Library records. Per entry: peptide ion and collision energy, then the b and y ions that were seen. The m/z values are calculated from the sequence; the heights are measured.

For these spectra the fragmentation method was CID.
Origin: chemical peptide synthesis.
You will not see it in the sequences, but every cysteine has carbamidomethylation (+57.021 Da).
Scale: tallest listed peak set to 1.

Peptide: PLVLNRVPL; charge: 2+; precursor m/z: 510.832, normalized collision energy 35
211.144/0.27 b2; 229.155/0.65 y2; 310.213/0.19 b3; 328.223/0.03 y3; 347.224/0.06 b6(2+); 396.758/0.17 b7(2+); 405.763/0.03 y7(2+); 423.297/0.09 b4; 445.285/0.24 b8(2+); 462.305/0.01 y8(2+);
484.324/0.05 y4; 537.340/0.02 b5; 598.367/0.21 y5; 693.441/0.07 b6; 711.451/0.38 y6; 792.509/1.00 b7; 810.520/0.47 y7; 889.562/0.03 b8; 923.604/0.03 y8

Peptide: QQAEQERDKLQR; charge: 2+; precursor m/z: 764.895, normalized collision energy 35
536.797/0.18 y8(2+); 544.357/1.00 y4; 659.383/0.12 y5; 815.485/0.12 y6; 985.433/0.71 b8; 1354.671/0.18 b11

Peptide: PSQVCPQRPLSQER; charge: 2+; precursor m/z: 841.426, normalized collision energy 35
304.162/0.02 y2; 313.151/0.17 b3; 412.219/0.15 b4; 432.220/0.05 y3; 443.249/0.01 y7(2+); 477.235/0.02 b8(2+); 519.252/0.12 y4; 525.761/0.05 b9(2+); 555.804/0.24 y9(2+); 572.250/0.17 b5;
582.303/0.01 b10(2+); 625.819/0.04 b11(2+); 632.336/0.06 y5; 635.820/0.17 y10(2+); 669.302/0.10 b6; 685.354/0.18 y11(2+); 729.389/1.00 y6; 749.383/0.17 y12(2+); 754.370/0.13 b13(2+); 792.899/0.25 y13(2+);
797.361/0.23 b7; 885.490/0.02 y7; 953.462/0.56 b8; 1013.549/0.01 y8; 1050.515/0.43 b9; 1110.601/0.18 y9; 1163.599/0.20 b10; 1250.631/0.07 b11; 1270.632/0.02 y10; 1369.700/0.01 y11;
1378.690/0.12 b12; 1507.732/0.74 b13

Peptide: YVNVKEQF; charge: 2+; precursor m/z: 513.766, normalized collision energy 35
166.086/0.60 y1; 263.139/0.08 b2; 276.145/0.06 y4(2+); 294.145/0.13 y2; 302.676/0.02 b5(2+); 367.198/0.15 b6(2+); 377.182/0.09 b3; 382.701/0.38 y6(2+); 423.187/0.64 y3; 431.227/1.00 b7(2+);
432.235/0.98 y7(2+); 476.250/0.08 b4; 551.282/0.02 y4; 604.345/0.04 b5; 650.351/0.19 y5; 733.388/0.13 b6; 764.394/0.06 y6; 861.446/0.85 b7; 863.462/0.26 y7

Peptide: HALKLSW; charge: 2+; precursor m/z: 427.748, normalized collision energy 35
205.097/0.55 y1; 209.103/0.82 b2; 225.645/0.02 b4(2+); 267.158/0.01 y4(2+); 282.187/0.05 b5(2+); 292.129/0.52 y2; 322.187/0.15 b3; 323.700/0.04 y5(2+); 325.703/0.31 b6(2+); 359.218/0.02 y6(2+);
405.213/0.48 y3; 450.282/0.13 b4; 533.308/0.30 y4; 563.366/0.23 b5; 646.392/1.00 y5; 650.398/0.46 b6; 717.429/0.67 y6

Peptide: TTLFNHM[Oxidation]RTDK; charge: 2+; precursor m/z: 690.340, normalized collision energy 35
519.289/0.10 y4; 532.751/0.14 y8(2+); 559.774/0.10 b9(2+); 577.298/0.05 b5; 589.293/0.19 y9(2+); 617.288/1.00 b10(2+); 639.817/0.10 y10(2+); 666.324/0.14 y5; 714.357/0.10 b6; 803.383/0.14 y6;
917.426/0.14 y7; 1064.494/0.05 y8; 1233.568/0.10 b10

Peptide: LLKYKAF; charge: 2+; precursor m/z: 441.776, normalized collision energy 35
166.086/0.21 y1; 227.175/0.20 b2; 237.123/0.09 y2; 259.670/0.02 b4(2+); 328.692/0.43 y5(2+); 355.270/0.04 b3; 359.237/0.10 b6(2+); 365.218/0.04 y3; 385.234/0.24 y6(2+); 518.334/0.07 b4;
528.282/0.36 y4; 646.429/0.08 b5; 656.377/1.00 y5; 717.466/0.12 b6; 769.461/0.09 y6

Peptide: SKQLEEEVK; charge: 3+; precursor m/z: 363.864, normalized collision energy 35
147.113/0.14 y1; 188.116/0.01 y3(2+); 216.134/0.13 b2; 229.142/0.03 b4(2+); 246.181/0.25 y2; 252.637/0.06 y4(2+); 293.663/0.72 b5(2+); 317.158/0.07 y5(2+); 344.193/0.19 b3; 358.185/0.91 b6(2+);
373.700/0.06 y6(2+); 375.224/0.17 y3; 422.706/0.11 b7(2+); 437.729/0.09 y7(2+); 457.277/0.26 b4; 472.240/0.06 b8(2+); 501.777/0.11 y8(2+); 504.266/1.00 y4; 586.320/0.07 b5; 633.309/0.13 y5;
715.362/0.01 b6